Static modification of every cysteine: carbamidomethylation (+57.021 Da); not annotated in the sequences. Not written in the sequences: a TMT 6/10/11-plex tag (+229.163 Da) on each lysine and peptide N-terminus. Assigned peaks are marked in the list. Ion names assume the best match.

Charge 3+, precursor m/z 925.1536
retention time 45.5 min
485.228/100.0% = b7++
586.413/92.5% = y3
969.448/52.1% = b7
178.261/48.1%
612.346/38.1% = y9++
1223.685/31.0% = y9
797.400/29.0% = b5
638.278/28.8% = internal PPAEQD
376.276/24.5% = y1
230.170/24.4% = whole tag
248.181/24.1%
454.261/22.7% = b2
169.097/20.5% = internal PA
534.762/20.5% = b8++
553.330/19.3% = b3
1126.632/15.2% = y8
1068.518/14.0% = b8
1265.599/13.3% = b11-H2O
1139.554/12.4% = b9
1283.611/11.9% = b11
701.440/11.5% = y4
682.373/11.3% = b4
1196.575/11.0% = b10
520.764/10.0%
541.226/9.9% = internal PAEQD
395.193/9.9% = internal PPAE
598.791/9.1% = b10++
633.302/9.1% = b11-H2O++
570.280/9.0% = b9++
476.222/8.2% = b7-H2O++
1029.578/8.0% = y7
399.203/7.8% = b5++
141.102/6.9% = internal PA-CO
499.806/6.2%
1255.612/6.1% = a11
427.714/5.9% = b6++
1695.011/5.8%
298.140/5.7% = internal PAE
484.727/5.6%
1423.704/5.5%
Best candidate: SHVEDGDVAGSPAVPPAEQDPIK, probability 99%
Theoretical neutral mass: 2772.4336 Da; Bond coverage: 16 of 22; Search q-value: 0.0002; Precursor neutral mass: 2772.439 Da

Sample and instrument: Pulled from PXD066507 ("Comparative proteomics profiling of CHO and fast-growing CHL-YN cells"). organism=Cricetulus griseus. Sample details: tmt channels: CHO-K1-IgG cells, CHL-YN-IgG cells, lung tissue (triplicates); fraction: 12. The digest was prepared with trypsin. Instrument: Orbitrap Fusion Lumos, HCD.